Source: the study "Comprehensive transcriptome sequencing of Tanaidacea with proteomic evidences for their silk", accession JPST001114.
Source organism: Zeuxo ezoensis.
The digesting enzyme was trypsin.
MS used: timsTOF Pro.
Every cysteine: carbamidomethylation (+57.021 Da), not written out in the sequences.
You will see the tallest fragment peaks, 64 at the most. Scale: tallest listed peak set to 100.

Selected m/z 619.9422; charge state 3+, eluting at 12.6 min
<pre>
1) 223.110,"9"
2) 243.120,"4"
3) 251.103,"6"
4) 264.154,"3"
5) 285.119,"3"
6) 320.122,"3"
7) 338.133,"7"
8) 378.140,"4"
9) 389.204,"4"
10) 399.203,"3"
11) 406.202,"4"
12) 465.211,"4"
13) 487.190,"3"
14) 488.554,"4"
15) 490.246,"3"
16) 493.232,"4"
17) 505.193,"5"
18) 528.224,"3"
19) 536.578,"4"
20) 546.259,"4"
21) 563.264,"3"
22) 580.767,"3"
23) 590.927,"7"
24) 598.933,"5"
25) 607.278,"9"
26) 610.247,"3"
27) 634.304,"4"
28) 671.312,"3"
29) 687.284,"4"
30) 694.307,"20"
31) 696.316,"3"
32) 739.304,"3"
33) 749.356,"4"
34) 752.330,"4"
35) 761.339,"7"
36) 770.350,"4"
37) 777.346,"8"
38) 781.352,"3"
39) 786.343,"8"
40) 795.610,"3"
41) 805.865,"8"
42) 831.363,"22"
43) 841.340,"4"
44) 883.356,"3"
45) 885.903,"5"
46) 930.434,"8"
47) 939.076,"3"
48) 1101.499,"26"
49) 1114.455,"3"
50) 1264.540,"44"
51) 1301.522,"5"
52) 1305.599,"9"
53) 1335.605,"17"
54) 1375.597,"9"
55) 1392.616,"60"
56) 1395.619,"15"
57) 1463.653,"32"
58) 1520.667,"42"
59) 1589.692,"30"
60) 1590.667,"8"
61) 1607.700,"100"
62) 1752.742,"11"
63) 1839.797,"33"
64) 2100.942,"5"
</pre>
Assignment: SYSGAGAYGNVHSNSGSRS, near certain
PTMs: none | Monoisotopic mass: 1856.8038 Da | Matched intensity: 72% | Backbone bonds with an ion: 15 of 18 | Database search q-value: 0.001 | Neutral mass: 1856.805 Da | Residues the ladder does not order: G9-N10, G16-R18
Annotation:
<pre>
1) 223.110,"9" [a2]
2) 243.120,"4" [?]
3) 251.103,"6" [b2]
4) 264.154,"3" [?]
5) 285.119,"3" [?]
6) 320.122,"3" [b3-H2O]
7) 338.133,"7" [b3]
8) 378.140,"4" [?]
9) 389.204,"4" [?]
10) 399.203,"3" [?]
11) 406.202,"4" [y4]
12) 465.211,"4" [?]
13) 487.190,"3" [?]
14) 488.554,"4" [?]
15) 490.246,"3" [?]
16) 493.232,"4" [y5]
17) 505.193,"5" [b6-H2O]
18) 528.224,"3" [?]
19) 536.578,"4" [?]
20) 546.259,"4" [?]
21) 563.264,"3" [?]
22) 580.767,"3" [?]
23) 590.927,"7" [y18 3+]
24) 598.933,"5" [?]
25) 607.278,"9" [y6]
26) 610.247,"3" [?]
27) 634.304,"4" [?]
28) 671.312,"3" [?]
29) 687.284,"4" [?]
30) 694.307,"20" [y7]
31) 696.316,"3" [?]
32) 739.304,"3" [b8-H2O]
33) 749.356,"4" [?]
34) 752.330,"4" [y16-NH3 2+]
35) 761.339,"7" [?]
36) 770.350,"4" [?]
37) 777.346,"8" [?]
38) 781.352,"3" [?]
39) 786.343,"8" [?]
40) 795.610,"3" [?]
41) 805.865,"8" [?]
42) 831.363,"22" [y8]
43) 841.340,"4" [?]
44) 883.356,"3" [?]
45) 885.903,"5" [y18 2+]
46) 930.434,"8" [y9]
47) 939.076,"3" [?]
48) 1101.499,"26" [y11]
49) 1114.455,"3" [?]
50) 1264.540,"44" [y12]
51) 1301.522,"5" [?]
52) 1305.599,"9" [?]
53) 1335.605,"17" [y13]
54) 1375.597,"9" [y14-NH3]
55) 1392.616,"60" [y14]
56) 1395.619,"15" [?]
57) 1463.653,"32" [y15]
58) 1520.667,"42" [y16]
59) 1589.692,"30" [y17-H2O]
60) 1590.667,"8" [y17-NH3]
61) 1607.700,"100" [y17]
62) 1752.742,"11" [b18]
63) 1839.797,"33" [?]
64) 2100.942,"5" [?]
</pre>